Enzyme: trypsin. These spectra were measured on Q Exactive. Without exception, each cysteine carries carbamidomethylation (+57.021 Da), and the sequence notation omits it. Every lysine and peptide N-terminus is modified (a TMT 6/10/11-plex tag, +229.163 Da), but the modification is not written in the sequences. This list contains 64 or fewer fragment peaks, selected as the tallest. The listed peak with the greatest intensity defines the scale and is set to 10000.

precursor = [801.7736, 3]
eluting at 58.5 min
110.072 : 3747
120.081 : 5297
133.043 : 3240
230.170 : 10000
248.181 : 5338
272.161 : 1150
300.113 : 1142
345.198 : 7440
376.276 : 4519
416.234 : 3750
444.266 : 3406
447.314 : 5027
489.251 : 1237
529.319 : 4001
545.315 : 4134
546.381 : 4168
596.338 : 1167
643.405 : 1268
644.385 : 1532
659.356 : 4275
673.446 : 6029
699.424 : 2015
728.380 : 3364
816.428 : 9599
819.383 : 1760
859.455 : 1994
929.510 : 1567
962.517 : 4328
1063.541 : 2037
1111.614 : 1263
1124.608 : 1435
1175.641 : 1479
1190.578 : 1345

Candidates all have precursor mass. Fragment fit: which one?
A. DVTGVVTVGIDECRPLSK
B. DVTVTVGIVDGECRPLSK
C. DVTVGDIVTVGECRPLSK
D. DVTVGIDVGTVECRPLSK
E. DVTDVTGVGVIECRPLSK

Select C (DVTVGDIVTVGECRPLSK).

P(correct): 90%
Peak labels: 230.17 = whole tag | 816.43 = b6+ | 345.20 = b1+ | 673.45 = y4+ | 376.28 = y1+ | 545.32 = b3+ | 444.27 = b2+ | 133.04 = Imm-C(cam) | 929.51 = b7+ | 644.39 = b4+ | 1175.64 = y8+ | 1111.61 = b9-H2O+